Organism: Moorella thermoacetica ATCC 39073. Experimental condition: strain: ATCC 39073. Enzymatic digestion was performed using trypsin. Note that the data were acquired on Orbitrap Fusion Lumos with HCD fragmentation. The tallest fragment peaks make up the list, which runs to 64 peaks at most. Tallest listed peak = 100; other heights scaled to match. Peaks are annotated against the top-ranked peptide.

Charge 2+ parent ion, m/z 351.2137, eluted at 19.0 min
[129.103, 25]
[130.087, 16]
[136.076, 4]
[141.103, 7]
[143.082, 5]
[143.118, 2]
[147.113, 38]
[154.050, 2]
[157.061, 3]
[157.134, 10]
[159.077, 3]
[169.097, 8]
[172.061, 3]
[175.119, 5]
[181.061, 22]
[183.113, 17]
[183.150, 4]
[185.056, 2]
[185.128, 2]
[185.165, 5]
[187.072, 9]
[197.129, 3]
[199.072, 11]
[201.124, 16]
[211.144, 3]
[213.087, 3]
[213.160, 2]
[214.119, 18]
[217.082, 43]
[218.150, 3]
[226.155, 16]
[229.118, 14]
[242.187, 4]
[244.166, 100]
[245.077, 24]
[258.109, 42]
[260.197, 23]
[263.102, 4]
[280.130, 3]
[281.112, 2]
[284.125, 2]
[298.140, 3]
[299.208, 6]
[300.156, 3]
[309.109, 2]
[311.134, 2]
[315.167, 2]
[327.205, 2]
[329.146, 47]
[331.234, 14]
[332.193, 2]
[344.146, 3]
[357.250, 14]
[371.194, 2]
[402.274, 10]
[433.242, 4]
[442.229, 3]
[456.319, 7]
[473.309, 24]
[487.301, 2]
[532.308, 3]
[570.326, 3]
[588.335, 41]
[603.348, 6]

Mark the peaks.
147.113 is y1 +K; 260.197 is y2 +I; 331.234 is y3 +A; 402.274 is y4 +A; 473.309 is y5 +A; 588.335 is y6 +D; 229.118 is b2 +LD; 300.156 is b3 +A; 371.194 is b4 +A; 442.229 is b5 +A; 129.103 is y1-H2O; 130.087 is y1-NH3; 242.187 is y2-H2O; 570.326 is y6-H2O; 201.124 is a2; 214.119 is internal AAA; 258.109 is internal DAA; 327.205 is internal AAAI; 329.146 is internal DAAA

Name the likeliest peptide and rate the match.
LDAAAIK
Estimated confidence: high

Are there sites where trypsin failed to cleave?
Count: 0.